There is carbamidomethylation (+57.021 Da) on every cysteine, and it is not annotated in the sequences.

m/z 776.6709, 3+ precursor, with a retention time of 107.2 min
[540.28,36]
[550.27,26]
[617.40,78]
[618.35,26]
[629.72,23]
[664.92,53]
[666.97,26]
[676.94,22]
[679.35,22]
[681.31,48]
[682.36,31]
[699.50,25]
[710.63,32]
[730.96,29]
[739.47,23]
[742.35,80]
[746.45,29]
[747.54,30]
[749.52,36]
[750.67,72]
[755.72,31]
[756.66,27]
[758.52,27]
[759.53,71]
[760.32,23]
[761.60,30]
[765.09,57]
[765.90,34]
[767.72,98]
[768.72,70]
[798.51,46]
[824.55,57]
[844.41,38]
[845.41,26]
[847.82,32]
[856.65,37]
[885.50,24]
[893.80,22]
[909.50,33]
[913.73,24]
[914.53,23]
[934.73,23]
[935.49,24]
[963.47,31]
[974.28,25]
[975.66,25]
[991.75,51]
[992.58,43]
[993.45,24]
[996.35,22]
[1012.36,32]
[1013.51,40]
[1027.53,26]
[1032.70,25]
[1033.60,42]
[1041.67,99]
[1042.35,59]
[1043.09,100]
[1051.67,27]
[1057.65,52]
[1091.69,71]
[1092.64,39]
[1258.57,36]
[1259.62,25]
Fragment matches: 550.27 -> y4 | 681.31 -> y5 +M | 844.41 -> y6 +Y | 666.97 -> y10^2 | 710.63 -> y11^2 +S | 856.65 -> y13^2 +EY | 934.73 -> y15^2 +GV | 991.75 -> y16^2 +D | 1041.67 -> y17^2 +V | 617.40 -> b6 | 746.45 -> b7 +E | 909.50 -> b8 +Y | 996.35 -> b9 +S | 824.55 -> b14^2 | 963.47 -> b16^2 +MM[Oxidation] | 1027.53 -> b17^2 +Q | 618.35 -> b6 13C | 845.41 -> y6 13C
Putative peptide: FVVDGVEYSCAEQYMM[Oxidation]QQK - strong; else FVVDGVEYSCAEQYM[Oxidation]MQQK - very weak
These differ only in where the modification sits.
Formula: C100H150N24O34S3 | Calculated mass: 2326.9908 Da | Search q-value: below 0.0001 | Order not shown by the fragments: F1-V2, G5-V6, C10-Q13, Q18-K19

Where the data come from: Sample source (organism): Magallana gigas. Sample details: material: gill mitochondria; extract: phosphoprotein-enriched mitochondrial proteins. Protein cleavage by trypsin. Fragmentation method: CID. Fragment tolerance: 0.5 m/z.